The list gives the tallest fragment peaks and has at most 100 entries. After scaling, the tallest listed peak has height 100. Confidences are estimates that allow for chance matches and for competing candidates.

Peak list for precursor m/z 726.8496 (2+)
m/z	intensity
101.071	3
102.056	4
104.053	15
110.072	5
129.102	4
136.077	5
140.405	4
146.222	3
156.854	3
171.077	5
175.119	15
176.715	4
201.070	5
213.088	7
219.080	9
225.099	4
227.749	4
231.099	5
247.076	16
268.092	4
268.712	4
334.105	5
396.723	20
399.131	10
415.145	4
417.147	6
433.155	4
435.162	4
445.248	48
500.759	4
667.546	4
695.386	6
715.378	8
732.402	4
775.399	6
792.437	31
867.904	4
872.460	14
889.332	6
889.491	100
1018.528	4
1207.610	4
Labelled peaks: 175.119: y1 +R; 889.491: y7; 445.248: y7 2+; 1018.528: y8 +E; 219.080: b2 +M(ox)A; 435.162: b4 +SE; 872.460: y7-NH3; 500.759: y8-H2O 2+; 201.070: b2-H2O; 417.147: b4-H2O; 102.056: imm. E; 104.053: imm. M
Best hit: M(ox)ASEELAC(cam)KLER (prob. 0.90)
Modifications: oxidation on M1 and carbamidomethylation on C8; Formula: C58H101N17O22S2; Monoisotopic mass: 1451.6749 Da; Error: +6.7 ppm; Bond coverage: 4 of 11; Protein: EF-hand domain-containing protein D1 (EFHD1, Q9BUP0); Position in protein: 1-12; Protein's organism: Homo sapiens; Precursor neutral mass: 1451.685 Da; Residues the ladder does not order: M1-A2, S3-E4, L6-E11

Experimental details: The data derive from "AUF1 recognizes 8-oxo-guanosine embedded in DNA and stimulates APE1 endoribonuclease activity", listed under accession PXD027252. The biological source of the sample is Homo sapiens. Protease used: trypsin. Instrument and fragmentation method: Q Exactive, HCD.